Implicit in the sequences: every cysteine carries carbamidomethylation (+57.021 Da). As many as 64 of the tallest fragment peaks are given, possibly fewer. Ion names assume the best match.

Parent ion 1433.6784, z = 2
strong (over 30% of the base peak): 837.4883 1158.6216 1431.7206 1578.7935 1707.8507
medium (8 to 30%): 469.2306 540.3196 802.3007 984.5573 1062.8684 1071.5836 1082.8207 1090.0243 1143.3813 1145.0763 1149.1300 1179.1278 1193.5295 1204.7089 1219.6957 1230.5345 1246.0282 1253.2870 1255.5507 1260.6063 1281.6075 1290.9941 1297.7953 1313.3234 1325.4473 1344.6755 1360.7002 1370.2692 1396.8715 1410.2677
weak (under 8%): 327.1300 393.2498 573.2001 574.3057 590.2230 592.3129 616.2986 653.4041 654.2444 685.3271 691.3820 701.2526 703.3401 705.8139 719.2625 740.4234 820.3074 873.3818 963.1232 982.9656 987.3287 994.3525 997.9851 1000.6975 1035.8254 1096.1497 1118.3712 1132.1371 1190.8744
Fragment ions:
y3 +FVK	393.2498
y4 +F	540.3196
y5 +I	653.4041
y6 +S	740.4234
y7 +P	837.4883
y8 +F	984.5573
y9 +S	1071.5836
y10 +S	1158.6216
y11 +W	1344.6755
y12 +S	1431.7206
y13 +F	1578.7935
y14 +E	1707.8507
b6	590.2230
b7 +E	719.2625
b8 +T	820.3074
b6-NH3	573.2001
b7-H2O	701.2526
b8-H2O	802.3007
PLEE internal	469.2306
PSIFF internal	592.3129
PLEEF internal	616.2986
PSIFFV internal	691.3820
Likeliest peptide: MDGTANETPLEEFSWSSFPSIFFVK, 99%
PTMs: none | Precursor error: +7.5 ppm | Share of listed intensity explained: 51% | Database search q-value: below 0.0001 | Protein match: Protein disulfide-isomerase (BN1205_009420, A0A0F7UU04) | Species: Toxoplasma gondii | Measured neutral mass: 2865.342 Da | Order not shown by the fragments: M1-N6, P9-E11, F23-K25

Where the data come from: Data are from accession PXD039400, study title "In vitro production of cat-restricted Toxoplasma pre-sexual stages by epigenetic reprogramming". Species in the dataset: Homo sapiens and Toxoplasma gondii RH. Conditions of this sample: strain: RH AP2XII-1 mAID / AP2XI-2 mAID; material: infected human foreskin fibroblast cells; genotype: AP2XII-1 and AP2XI-2 conditional double knockdown (auxin-inducible degron); treatment: indole-3-acetic acid (AP2 depletion); time: 48 h; medium: DMEM with 10% fetal bovine serum. The protease used was trypsin. Instrument = Q Exactive HF.